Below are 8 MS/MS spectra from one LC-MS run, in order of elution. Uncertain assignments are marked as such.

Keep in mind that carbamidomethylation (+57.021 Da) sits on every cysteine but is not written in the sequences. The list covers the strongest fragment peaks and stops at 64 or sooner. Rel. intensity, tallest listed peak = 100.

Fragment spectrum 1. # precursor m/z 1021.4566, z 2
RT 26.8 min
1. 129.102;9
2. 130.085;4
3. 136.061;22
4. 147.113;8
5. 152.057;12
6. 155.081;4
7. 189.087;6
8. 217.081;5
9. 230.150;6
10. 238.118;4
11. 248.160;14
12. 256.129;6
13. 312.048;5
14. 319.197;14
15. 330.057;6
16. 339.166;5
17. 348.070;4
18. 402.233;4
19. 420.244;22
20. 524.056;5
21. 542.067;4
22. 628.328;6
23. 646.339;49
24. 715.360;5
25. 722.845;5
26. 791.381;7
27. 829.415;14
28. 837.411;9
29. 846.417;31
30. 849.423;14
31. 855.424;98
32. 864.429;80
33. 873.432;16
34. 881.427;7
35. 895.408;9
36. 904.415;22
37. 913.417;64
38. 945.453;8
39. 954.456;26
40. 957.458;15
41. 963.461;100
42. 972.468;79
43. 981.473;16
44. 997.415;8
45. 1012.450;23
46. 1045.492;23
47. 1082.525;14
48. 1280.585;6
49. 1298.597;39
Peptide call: SEPGTTSTQRPSS(ph)PETATK
ID confidence: good, 85%
Runners-up: something unlisted (speculative, 15%)
Chemical formula: C79H133N24O37P | Calculated mass: 2040.9001 Da
Peak identities:
1. 129.102;9 y1-H2O
2. 130.085;4 y1-NH3
3. 136.061;22 unassigned
4. 147.113;8 y1
5. 152.057;12 unassigned
6. 155.081;4 internal-PG
7. 189.087;6 a2
8. 217.081;5 b2
9. 230.150;6 y2-H2O
10. 238.118;4 internal-PGT-H2O
11. 248.160;14 y2
12. 256.129;6 internal-PGT
13. 312.048;5 unassigned
14. 319.197;14 y3
15. 330.057;6 unassigned
16. 339.166;5 unassigned
17. 348.070;4 unassigned
18. 402.233;4 y4-H2O
19. 420.244;22 y4
20. 524.056;5 unassigned
21. 542.067;4 unassigned
22. 628.328;6 y6-H2O
23. 646.339;49 y6
24. 715.360;5 y7-H3PO4
25. 722.845;5 unassigned
26. 791.381;7 unassigned
27. 829.415;14 unassigned
28. 837.411;9 unassigned
29. 846.417;31 unassigned
30. 849.423;14 unassigned
31. 855.424;98 unassigned
32. 864.429;80 y17-H3PO4^2+
33. 873.432;16 unassigned
34. 881.427;7 unassigned
35. 895.408;9 unassigned
36. 904.415;22 y17-H2O^2+
37. 913.417;64 y17^2+
38. 945.453;8 unassigned
39. 954.456;26 unassigned
40. 957.458;15 unassigned
41. 963.461;100 unassigned
42. 972.468;79 parent-H3PO4^2+
43. 981.473;16 unassigned
44. 997.415;8 y9
45. 1012.450;23 parent-H2O^2+
46. 1045.492;23 b10
47. 1082.525;14 unassigned
48. 1280.585;6 unassigned
49. 1298.597;39 b13-H3PO4

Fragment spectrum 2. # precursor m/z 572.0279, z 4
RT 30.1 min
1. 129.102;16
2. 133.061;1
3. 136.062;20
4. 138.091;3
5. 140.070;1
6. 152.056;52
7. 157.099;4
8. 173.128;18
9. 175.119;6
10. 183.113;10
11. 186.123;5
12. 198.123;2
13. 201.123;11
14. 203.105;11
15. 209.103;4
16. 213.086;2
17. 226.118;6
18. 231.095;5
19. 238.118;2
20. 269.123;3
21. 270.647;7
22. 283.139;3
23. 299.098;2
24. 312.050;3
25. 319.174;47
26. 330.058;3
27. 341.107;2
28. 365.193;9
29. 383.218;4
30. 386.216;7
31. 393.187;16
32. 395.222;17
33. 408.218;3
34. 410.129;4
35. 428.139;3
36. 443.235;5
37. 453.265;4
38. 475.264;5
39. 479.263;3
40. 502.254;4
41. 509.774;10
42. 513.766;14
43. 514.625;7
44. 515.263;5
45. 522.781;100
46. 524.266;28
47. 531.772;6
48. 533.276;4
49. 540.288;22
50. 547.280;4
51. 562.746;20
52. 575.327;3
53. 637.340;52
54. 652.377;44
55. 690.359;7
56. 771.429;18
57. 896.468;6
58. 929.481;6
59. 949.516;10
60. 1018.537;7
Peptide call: VTEN(deam)GGS(ph)PQGIKSPSKPPGPNR
ID confidence: fair, 80%
Runners-up: VTENGGSPQGIKS(ph)PSKPPGPNR as its M+1 isotope (speculative, 5%); something unlisted (speculative, 15%)
Peak identities under the best match:
1. 129.102;16 unassigned
2. 133.061;1 unassigned
3. 136.062;20 unassigned
4. 138.091;3 unassigned
5. 140.070;1 unassigned
6. 152.056;52 unassigned
7. 157.099;4 unassigned
8. 173.128;18 a2
9. 175.119;6 y1
10. 183.113;10 b2-H2O
11. 186.123;5 unassigned
12. 198.123;2 unassigned
13. 201.123;11 b2
14. 203.105;11 unassigned
15. 209.103;4 unassigned
16. 213.086;2 unassigned
17. 226.118;6 unassigned
18. 231.095;5 unassigned
19. 238.118;2 unassigned
20. 269.123;3 internal-GPN
21. 270.647;7 y5^2+
22. 283.139;3 internal-PQG
23. 299.098;2 unassigned
24. 312.050;3 unassigned
25. 319.174;47 y6^2+
26. 330.058;3 unassigned
27. 341.107;2 unassigned
28. 365.193;9 unassigned
29. 383.218;4 y7^2+
30. 386.216;7 y3
31. 393.187;16 unassigned
32. 395.222;17 unassigned
33. 408.218;3 unassigned
34. 410.129;4 unassigned
35. 428.139;3 unassigned
36. 443.235;5 y4
37. 453.265;4 unassigned
38. 475.264;5 y9^2+
39. 479.263;3 unassigned
40. 502.254;4 unassigned
41. 509.774;10 y10-H2O^2+
42. 513.766;14 unassigned
43. 514.625;7 unassigned
44. 515.263;5 unassigned
45. 522.781;100 unassigned
46. 524.266;28 unassigned
47. 531.772;6 unassigned
48. 533.276;4 unassigned
49. 540.288;22 y5
50. 547.280;4 unassigned
51. 562.746;20 unassigned
52. 575.327;3 unassigned
53. 637.340;52 y6
54. 652.377;44 unassigned
55. 690.359;7 unassigned
56. 771.429;18 y15-H2O^2+
57. 896.468;6 unassigned
58. 929.481;6 y19-H3PO4^2+
59. 949.516;10 y9
60. 1018.537;7 y10-H2O

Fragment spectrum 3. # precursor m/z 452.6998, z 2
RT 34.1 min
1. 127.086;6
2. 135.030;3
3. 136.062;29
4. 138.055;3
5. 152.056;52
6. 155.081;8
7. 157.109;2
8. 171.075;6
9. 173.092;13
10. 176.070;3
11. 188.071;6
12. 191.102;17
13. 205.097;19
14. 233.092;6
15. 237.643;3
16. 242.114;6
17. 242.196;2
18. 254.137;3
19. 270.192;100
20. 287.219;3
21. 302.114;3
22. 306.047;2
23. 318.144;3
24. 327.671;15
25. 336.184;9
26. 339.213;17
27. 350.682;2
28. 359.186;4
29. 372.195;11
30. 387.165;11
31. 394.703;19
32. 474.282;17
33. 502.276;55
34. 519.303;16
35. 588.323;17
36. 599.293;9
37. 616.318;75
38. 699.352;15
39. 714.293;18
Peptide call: RLS(ph)YNTA
ID confidence: firm, 99%
Runners-up: none
Chemical formula: C35H58N11O15P | Calculated mass: 903.3851 Da
Peak identities:
1. 127.086;6 unassigned
2. 135.030;3 unassigned
3. 136.062;29 unassigned
4. 138.055;3 unassigned
5. 152.056;52 unassigned
6. 155.081;8 unassigned
7. 157.109;2 unassigned
8. 171.075;6 unassigned
9. 173.092;13 y2-H2O
10. 176.070;3 unassigned
11. 188.071;6 unassigned
12. 191.102;17 y2
13. 205.097;19 unassigned
14. 233.092;6 unassigned
15. 237.643;3 unassigned
16. 242.114;6 unassigned
17. 242.196;2 a2
18. 254.137;3 unassigned
19. 270.192;100 b2
20. 287.219;3 unassigned
21. 302.114;3 unassigned
22. 306.047;2 unassigned
23. 318.144;3 unassigned
24. 327.671;15 unassigned
25. 336.184;9 unassigned
26. 339.213;17 b3-H3PO4
27. 350.682;2 unassigned
28. 359.186;4 b6-H3PO4^2+
29. 372.195;11 unassigned
30. 387.165;11 unassigned
31. 394.703;19 unassigned
32. 474.282;17 unassigned
33. 502.276;55 b4-H3PO4
34. 519.303;16 unassigned
35. 588.323;17 unassigned
36. 599.293;9 unassigned
37. 616.318;75 b5-H3PO4
38. 699.352;15 unassigned
39. 714.293;18 b5

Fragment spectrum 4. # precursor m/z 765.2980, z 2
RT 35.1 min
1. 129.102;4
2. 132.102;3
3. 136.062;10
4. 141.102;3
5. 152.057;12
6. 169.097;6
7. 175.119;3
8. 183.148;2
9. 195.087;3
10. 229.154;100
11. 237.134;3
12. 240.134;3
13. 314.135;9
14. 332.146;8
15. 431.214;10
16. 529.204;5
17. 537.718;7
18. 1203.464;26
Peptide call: GHHVTDS(ph)ENDEPL
ID confidence: fair, 70%
Runners-up: GHHVT(ph)DSENDEPL (speculative, 30%)
Peak identities under the best match:
1. 129.102;4 unassigned
2. 132.102;3 y1
3. 136.062;10 unassigned
4. 141.102;3 unassigned
5. 152.057;12 unassigned
6. 169.097;6 unassigned
7. 175.119;3 unassigned
8. 183.148;2 unassigned
9. 195.087;3 b2
10. 229.154;100 y2
11. 237.134;3 internal-HV
12. 240.134;3 unassigned
13. 314.135;9 b3-H2O
14. 332.146;8 b3
15. 431.214;10 b4
16. 529.204;5 unassigned
17. 537.718;7 b10-H3PO4^2+
18. 1203.464;26 b11-H3PO4

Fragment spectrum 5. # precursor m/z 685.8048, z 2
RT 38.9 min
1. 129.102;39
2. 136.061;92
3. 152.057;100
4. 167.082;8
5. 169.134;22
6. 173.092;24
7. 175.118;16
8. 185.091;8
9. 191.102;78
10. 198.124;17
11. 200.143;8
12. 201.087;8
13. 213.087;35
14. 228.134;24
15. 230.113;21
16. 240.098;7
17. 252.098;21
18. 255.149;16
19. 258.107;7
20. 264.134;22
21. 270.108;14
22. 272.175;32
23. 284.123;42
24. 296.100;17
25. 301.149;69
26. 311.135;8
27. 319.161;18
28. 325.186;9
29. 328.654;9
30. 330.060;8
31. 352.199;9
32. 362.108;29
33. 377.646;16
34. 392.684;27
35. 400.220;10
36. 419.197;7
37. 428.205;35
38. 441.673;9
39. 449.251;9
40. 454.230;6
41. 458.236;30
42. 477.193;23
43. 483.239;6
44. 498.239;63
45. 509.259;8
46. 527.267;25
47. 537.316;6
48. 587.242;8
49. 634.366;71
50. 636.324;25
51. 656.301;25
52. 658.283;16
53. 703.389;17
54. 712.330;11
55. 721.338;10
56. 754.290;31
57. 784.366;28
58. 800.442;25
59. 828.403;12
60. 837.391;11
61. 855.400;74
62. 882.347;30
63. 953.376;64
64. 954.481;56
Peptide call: KS(ph)PTMEQAVQTA
ID confidence: firm, 98%
Runners-up: none
Chemical formula: C53H92N15O23PS | Calculated mass: 1369.5949 Da
Peak identities:
1. 129.102;39 unassigned
2. 136.061;92 unassigned
3. 152.057;100 unassigned
4. 167.082;8 unassigned
5. 169.134;22 unassigned
6. 173.092;24 y2-H2O
7. 175.118;16 unassigned
8. 185.091;8 unassigned
9. 191.102;78 y2
10. 198.124;17 b2-H3PO4
11. 200.143;8 unassigned
12. 201.087;8 unassigned
13. 213.087;35 unassigned
14. 228.134;24 internal-VQ
15. 230.113;21 internal-QT
16. 240.098;7 internal-EQ-H2O
17. 252.098;21 unassigned
18. 255.149;16 unassigned
19. 258.107;7 internal-EQ
20. 264.134;22 unassigned
21. 270.108;14 unassigned
22. 272.175;32 unassigned
23. 284.123;42 unassigned
24. 296.100;17 b2
25. 301.149;69 y3-H2O
26. 311.135;8 unassigned
27. 319.161;18 y3
28. 325.186;9 unassigned
29. 328.654;9 b6-H3PO4^2+
30. 330.060;8 unassigned
31. 352.199;9 unassigned
32. 362.108;29 unassigned
33. 377.646;16 b6^2+
34. 392.684;27 b7-H3PO4^2+
35. 400.220;10 y4-H2O
36. 419.197;7 unassigned
37. 428.205;35 b8-H3PO4^2+
38. 441.673;9 b7^2+
39. 449.251;9 unassigned
40. 454.230;6 unassigned
41. 458.236;30 unassigned
42. 477.193;23 b8^2+
43. 483.239;6 unassigned
44. 498.239;63 unassigned
45. 509.259;8 unassigned
46. 527.267;25 b5-H3PO4
47. 537.316;6 unassigned
48. 587.242;8 unassigned
49. 634.366;71 unassigned
50. 636.324;25 unassigned
51. 656.301;25 b6-H3PO4
52. 658.283;16 internal-PTMEQA
53. 703.389;17 unassigned
54. 712.330;11 unassigned
55. 721.338;10 unassigned
56. 754.290;31 b6
57. 784.366;28 b7-H3PO4
58. 800.442;25 unassigned
59. 828.403;12 unassigned
60. 837.391;11 unassigned
61. 855.400;74 b8-H3PO4
62. 882.347;30 b7
63. 953.376;64 b8
64. 954.481;56 unassigned

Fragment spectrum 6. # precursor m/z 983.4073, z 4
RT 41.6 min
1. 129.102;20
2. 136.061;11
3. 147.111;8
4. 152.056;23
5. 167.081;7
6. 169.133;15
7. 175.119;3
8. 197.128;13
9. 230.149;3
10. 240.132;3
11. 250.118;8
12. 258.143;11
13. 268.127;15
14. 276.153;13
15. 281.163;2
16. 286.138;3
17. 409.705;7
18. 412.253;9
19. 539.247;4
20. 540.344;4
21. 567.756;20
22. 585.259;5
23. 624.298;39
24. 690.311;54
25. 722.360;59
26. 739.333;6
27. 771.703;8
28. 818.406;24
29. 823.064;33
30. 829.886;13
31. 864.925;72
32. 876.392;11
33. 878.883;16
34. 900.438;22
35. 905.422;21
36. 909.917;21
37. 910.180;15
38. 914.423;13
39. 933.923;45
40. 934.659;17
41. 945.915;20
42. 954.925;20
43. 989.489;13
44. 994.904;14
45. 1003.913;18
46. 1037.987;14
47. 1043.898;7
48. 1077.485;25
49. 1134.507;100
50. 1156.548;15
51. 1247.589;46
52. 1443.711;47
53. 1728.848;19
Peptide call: KTS(ph)IKS(ph)HMSGS(ph)PGPGGS(ph)NTAPSTPVIGGSDKPGMEEK
ID confidence: speculative, 20%
Runners-up: KTS(ph)IKS(ph)HMS(ph)GS(ph)PGPGGSNTAPSTPVIGGSDKPGMEEK (speculative, 20%); KTS(ph)IKSHMS(ph)GS(ph)PGPGGS(ph)NTAPSTPVIGGSDKPGMEEK (speculative, 20%); KTSIKS(ph)HMS(ph)GS(ph)PGPGGS(ph)NTAPSTPVIGGSDKPGMEEK (speculative, 5%); something unlisted (speculative, 35%)
Peak identities under the best match:
1. 129.102;20 y1-H2O
2. 136.061;11 unassigned
3. 147.111;8 y1
4. 152.056;23 unassigned
5. 167.081;7 unassigned
6. 169.133;15 internal-PV-CO
7. 175.119;3 unassigned
8. 197.128;13 internal-PV
9. 230.149;3 b2
10. 240.132;3 unassigned
11. 250.118;8 unassigned
12. 258.143;11 y2-H2O
13. 268.127;15 internal-PST-H2O
14. 276.153;13 y2
15. 281.163;2 unassigned
16. 286.138;3 internal-PST
17. 409.705;7 y7^2+
18. 412.253;9 b4-H3PO4
19. 539.247;4 y10^2+
20. 540.344;4 b5-H3PO4
21. 567.756;20 y11^2+
22. 585.259;5 unassigned
23. 624.298;39 y12^2+
24. 690.311;54 y6
25. 722.360;59 y14^2+
26. 739.333;6 unassigned
27. 771.703;8 unassigned
28. 818.406;24 y7
29. 823.064;33 unassigned
30. 829.886;13 unassigned
31. 864.925;72 y17^2+
32. 876.392;11 unassigned
33. 878.883;16 unassigned
34. 900.438;22 y18^2+
35. 905.422;21 unassigned
36. 909.917;21 unassigned
37. 910.180;15 unassigned
38. 914.423;13 unassigned
39. 933.923;45 unassigned
40. 934.659;17 unassigned
41. 945.915;20 unassigned
42. 954.925;20 unassigned
43. 989.489;13 unassigned
44. 994.904;14 unassigned
45. 1003.913;18 unassigned
46. 1037.987;14 unassigned
47. 1043.898;7 unassigned
48. 1077.485;25 y10
49. 1134.507;100 y11
50. 1156.548;15 unassigned
51. 1247.589;46 y12
52. 1443.711;47 y14
53. 1728.848;19 y17

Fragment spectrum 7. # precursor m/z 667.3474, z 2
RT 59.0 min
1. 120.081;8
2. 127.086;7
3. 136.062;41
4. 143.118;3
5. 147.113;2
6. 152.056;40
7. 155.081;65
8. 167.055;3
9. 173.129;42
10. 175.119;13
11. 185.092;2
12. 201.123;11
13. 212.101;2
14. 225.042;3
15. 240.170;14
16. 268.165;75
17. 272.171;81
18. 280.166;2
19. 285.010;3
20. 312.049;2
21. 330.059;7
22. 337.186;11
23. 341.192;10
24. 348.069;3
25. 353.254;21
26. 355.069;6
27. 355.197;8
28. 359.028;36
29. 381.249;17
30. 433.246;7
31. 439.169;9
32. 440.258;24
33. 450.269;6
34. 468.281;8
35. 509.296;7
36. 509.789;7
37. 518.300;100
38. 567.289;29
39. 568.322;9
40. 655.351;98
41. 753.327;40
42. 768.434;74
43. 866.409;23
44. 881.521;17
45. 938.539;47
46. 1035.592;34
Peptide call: SLPGLLSQVS(ph)PR
ID confidence: firm, 99%
Runners-up: none
Chemical formula: C55H97N16O20P | Calculated mass: 1332.6803 Da
Peak identities:
1. 120.081;8 unassigned
2. 127.086;7 internal-PG-CO
3. 136.062;41 unassigned
4. 143.118;3 unassigned
5. 147.113;2 unassigned
6. 152.056;40 unassigned
7. 155.081;65 internal-PG
8. 167.055;3 unassigned
9. 173.129;42 a2
10. 175.119;13 y1
11. 185.092;2 unassigned
12. 201.123;11 b2
13. 212.101;2 unassigned
14. 225.042;3 unassigned
15. 240.170;14 unassigned
16. 268.165;75 internal-LPG
17. 272.171;81 y2
18. 280.166;2 b3-H2O
19. 285.010;3 unassigned
20. 312.049;2 unassigned
21. 330.059;7 unassigned
22. 337.186;11 b4-H2O
23. 341.192;10 y3-H3PO4
24. 348.069;3 unassigned
25. 353.254;21 unassigned
26. 355.069;6 unassigned
27. 355.197;8 b4
28. 359.028;36 unassigned
29. 381.249;17 internal-LPGL
30. 433.246;7 unassigned
31. 439.169;9 y3
32. 440.258;24 y4-H3PO4
33. 450.269;6 b5-H2O
34. 468.281;8 b5
35. 509.296;7 unassigned
36. 509.789;7 unassigned
37. 518.300;100 y10-H3PO4^2+
38. 567.289;29 y10^2+
39. 568.322;9 y5-H3PO4
40. 655.351;98 y6-H3PO4
41. 753.327;40 y6
42. 768.434;74 y7-H3PO4
43. 866.409;23 y7
44. 881.521;17 y8-H3PO4
45. 938.539;47 y9-H3PO4
46. 1035.592;34 y10-H3PO4

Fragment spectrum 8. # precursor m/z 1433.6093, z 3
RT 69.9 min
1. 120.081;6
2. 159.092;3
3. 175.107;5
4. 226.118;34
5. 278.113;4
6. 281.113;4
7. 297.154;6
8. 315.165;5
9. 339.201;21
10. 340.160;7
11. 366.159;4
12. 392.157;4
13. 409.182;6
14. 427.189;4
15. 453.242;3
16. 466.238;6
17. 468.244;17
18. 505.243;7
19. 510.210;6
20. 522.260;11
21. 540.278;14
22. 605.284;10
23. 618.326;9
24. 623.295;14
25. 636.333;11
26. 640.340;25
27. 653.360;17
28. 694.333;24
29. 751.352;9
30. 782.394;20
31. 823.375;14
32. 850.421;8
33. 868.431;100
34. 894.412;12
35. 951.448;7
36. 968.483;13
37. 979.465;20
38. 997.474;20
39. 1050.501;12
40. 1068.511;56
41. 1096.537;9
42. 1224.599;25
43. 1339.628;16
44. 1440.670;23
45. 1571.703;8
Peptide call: LSNPQIEWQNS(ph)TIDSEDGEQFDNMTDGVAEPMHGSLAGV
ID confidence: speculative, 35%
Runners-up: LSNPQIEWQNSTIDS(ph)EDGEQFDNMTDGVAEPMHGSLAGV (speculative, 35%); LSNPQIEWQNST(ph)IDSEDGEQFDNMTDGVAEPMHGSLAGV (speculative, 15%)
Peak identities under the best match:
1. 120.081;6 imm. F
2. 159.092;3 imm. W
3. 175.107;5 y2
4. 226.118;34 internal-PQ
5. 278.113;4 unassigned
6. 281.113;4 unassigned
7. 297.154;6 b3-H2O
8. 315.165;5 b3
9. 339.201;21 internal-PQI
10. 340.160;7 internal-NPQ
11. 366.159;4 internal-PMH
12. 392.157;4 unassigned
13. 409.182;6 unassigned
14. 427.189;4 internal-SNPQ
15. 453.242;3 internal-NPQI
16. 466.238;6 unassigned
17. 468.244;17 internal-PQIE
18. 505.243;7 unassigned
19. 510.210;6 internal-PMHGS
20. 522.260;11 b5-H2O
21. 540.278;14 b5
22. 605.284;10 unassigned
23. 618.326;9 unassigned
24. 623.295;14 internal-PMHGSL
25. 636.333;11 b6-NH3
26. 640.340;25 y7
27. 653.360;17 b6
28. 694.333;24 unassigned
29. 751.352;9 unassigned
30. 782.394;20 unassigned
31. 823.375;14 unassigned
32. 850.421;8 y9-H2O
33. 868.431;100 y9
34. 894.412;12 unassigned
35. 951.448;7 b8-NH3
36. 968.483;13 b8
37. 979.465;20 y10-H2O
38. 997.474;20 y10
39. 1050.501;12 y11-H2O
40. 1068.511;56 y11
41. 1096.537;9 b9
42. 1224.599;25 y13
43. 1339.628;16 y14
44. 1440.670;23 y15
45. 1571.703;8 y16

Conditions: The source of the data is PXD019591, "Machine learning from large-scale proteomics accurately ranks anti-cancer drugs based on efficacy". The sample under study is from Homo sapiens. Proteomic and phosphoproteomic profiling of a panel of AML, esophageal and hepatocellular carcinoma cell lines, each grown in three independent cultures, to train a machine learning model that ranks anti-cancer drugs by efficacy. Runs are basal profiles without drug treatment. The peptides result from digestion with trypsin. Spectra from Q Exactive Plus.